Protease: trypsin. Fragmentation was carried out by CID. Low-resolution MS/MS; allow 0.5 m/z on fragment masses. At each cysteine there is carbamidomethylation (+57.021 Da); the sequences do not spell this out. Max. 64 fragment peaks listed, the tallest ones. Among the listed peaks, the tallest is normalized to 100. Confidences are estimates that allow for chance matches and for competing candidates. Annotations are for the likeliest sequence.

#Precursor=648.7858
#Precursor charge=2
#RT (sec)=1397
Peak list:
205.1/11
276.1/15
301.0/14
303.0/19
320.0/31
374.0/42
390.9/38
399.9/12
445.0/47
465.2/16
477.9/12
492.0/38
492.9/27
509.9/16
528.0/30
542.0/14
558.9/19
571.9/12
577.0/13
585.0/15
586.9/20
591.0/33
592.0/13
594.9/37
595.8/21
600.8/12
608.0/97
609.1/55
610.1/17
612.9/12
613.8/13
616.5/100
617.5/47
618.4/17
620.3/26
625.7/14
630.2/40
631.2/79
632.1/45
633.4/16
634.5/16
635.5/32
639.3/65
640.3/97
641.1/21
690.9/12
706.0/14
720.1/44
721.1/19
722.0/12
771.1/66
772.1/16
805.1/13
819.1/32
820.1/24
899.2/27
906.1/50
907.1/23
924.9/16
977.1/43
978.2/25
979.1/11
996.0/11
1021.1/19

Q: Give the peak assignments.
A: y2 +EK (276.1), y4 +TD (492.0), y5 +V (591.0), y6 +E (720.1), y7 +V (819.1), y9 +AS (977.1), b3 +M[Oxidation]GD (320.0), b5 +AS (477.9), b6 +V (577.0), b7 +E (706.0), b8 +V (805.1), b10 +TD (1021.1), b6-H2O (558.9), y3 or b4 (390.9), y8 or b9 (906.1), y5 isotope (592.0), y6 isotope (721.1), y9 isotope (978.2)

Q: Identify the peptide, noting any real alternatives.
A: M[Oxidation]GDASVEVTDEK
Probability correct: 99%

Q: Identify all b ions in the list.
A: b3, b5, b6, b7, b8 and b10.